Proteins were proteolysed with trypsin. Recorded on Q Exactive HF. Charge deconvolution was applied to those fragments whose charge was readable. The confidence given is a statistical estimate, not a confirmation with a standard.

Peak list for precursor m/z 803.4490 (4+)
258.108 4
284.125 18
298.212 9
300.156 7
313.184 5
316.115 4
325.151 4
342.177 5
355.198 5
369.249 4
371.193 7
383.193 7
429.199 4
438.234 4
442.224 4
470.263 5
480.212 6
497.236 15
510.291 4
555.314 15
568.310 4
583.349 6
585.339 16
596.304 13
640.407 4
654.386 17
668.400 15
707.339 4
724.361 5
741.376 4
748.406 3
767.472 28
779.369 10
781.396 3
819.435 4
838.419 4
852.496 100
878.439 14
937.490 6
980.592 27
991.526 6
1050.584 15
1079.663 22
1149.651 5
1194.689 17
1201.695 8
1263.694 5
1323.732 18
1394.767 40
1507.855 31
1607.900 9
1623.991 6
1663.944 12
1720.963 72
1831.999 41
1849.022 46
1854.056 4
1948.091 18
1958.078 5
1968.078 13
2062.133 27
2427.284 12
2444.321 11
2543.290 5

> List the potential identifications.
LALAGELVPDAVNVQGGVIAEDVKPGLPLAER
Match confidence: 0.99
Alternatives: none

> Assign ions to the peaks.
258.108 AGE internal | 284.125 PDA internal | 298.212 b3 | 300.156 GEL internal | 316.115 AED internal | 342.177 NVQ internal | 369.249 b4 | 371.193 LAGE internal | 383.193 VPDA internal | 429.199 IAED internal | 497.236 PDAVN internal | 555.314 b6 | 568.310 y5-NH3 | 585.339 y5 | 596.304 PDAVNV internal | 640.407 a7 | 668.400 b7 | 767.472 b8 | 852.496 y8 | 980.592 y9 | 1050.584 b11 | 1079.663 y10 | 1149.651 b12 | 1194.689 y11 | 1263.694 b13 | 1323.732 y12 | 1394.767 y13 | 1507.855 y14 | 1663.944 y16 | 1720.963 y17 | 1831.999 y18-NH3 | 1849.022 y18 | 1948.091 y19 | 2062.133 y20 | 2427.284 y24-NH3 | 2444.321 y24

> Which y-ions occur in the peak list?
y5, y8, y9, y10, y11, y12, y13, y14, y16, y17, y18, y19, y20 and y24.